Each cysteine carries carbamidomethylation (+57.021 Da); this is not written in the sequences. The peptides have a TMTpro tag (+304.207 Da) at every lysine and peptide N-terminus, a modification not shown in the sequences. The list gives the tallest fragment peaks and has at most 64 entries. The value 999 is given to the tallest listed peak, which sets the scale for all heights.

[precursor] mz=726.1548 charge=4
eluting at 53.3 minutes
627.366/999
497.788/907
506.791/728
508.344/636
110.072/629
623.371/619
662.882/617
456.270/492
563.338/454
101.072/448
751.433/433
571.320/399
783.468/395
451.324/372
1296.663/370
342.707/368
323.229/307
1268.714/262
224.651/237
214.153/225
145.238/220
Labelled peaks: y1 451.324, y2 508.344, y3 623.371, y4 751.433, b2 571.320, b3(2+) 342.707, b4 783.468, b5(2+) 456.270, b6(2+) 506.791, b7(2+) 563.338, b8(2+) 627.366, b9(2+) 662.882, b6-18(2+) 497.788, imm Q 101.072, imm H 110.072
Leading candidate: EHLVQTLQAEVDELQIQDGK
Posterior probability: 0.99
Chemical formula: C114[13C]14H211N29[15N]4O42
Monoisotopic mass: 2900.5740 Da
Precursor error: +5.5 ppm
Cleavages seen: 12 of 19
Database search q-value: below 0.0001
Species: Mus musculus
Precursor neutral mass: 2900.590 Da
Residues whose order the peaks leave open: E1-H2, E10-I16

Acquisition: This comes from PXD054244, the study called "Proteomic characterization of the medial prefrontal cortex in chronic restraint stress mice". Biological source: Mus musculus. The sample: material: medial prefrontal cortex. Proteins were subjected to digestion with trypsin. Spectrometer: Orbitrap Fusion Lumos.